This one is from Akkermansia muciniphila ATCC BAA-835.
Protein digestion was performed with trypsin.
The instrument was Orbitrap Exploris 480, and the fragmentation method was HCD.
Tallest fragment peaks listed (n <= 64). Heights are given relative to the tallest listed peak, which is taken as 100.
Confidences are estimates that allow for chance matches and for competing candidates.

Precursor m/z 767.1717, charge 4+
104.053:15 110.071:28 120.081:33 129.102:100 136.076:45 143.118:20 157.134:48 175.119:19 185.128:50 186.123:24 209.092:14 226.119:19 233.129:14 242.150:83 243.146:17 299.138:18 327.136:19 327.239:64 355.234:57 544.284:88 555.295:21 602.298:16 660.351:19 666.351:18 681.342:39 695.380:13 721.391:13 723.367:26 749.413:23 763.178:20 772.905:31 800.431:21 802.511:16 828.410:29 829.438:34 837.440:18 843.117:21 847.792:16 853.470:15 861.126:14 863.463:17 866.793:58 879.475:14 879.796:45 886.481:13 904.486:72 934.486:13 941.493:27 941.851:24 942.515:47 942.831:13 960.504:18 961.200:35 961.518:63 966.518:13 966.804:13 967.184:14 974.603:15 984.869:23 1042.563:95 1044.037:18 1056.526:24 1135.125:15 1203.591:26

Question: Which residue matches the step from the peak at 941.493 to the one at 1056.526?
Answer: They sit 115.033 apart, and that matches aspartate (D) (residue mass 115.027).

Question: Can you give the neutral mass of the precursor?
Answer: Evaluating 4 × (m/z − 1.00728) gives 3064.658 Da.

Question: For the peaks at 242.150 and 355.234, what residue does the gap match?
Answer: Difference 113.084, in line with leucine or isoleucine (L/I) (residue mass 113.084).

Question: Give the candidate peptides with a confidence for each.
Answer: IAGIIAEEGKPCIIIVNKFDLFHPNASR (secure)

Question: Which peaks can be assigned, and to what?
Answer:
110.071  imm H
120.081  imm F
157.134  a2
175.119  y1
185.128  b2
186.123  int GK
242.150  b3
243.146  int NK
327.239  a4
355.234  b4
544.284  y5
602.298  y10++
666.351  y11++
681.342  y6
695.380  y18+++
723.367  y12++
772.905  y13++
828.410  y7
829.438  y14++
843.117  y22+++
866.793  y23+++
904.486  y24+++
941.493  y8
942.515  y16++
961.200  y26+++
984.869  y27+++
1042.563  y18++
1056.526  y9
1135.125  y20++
1203.591  y10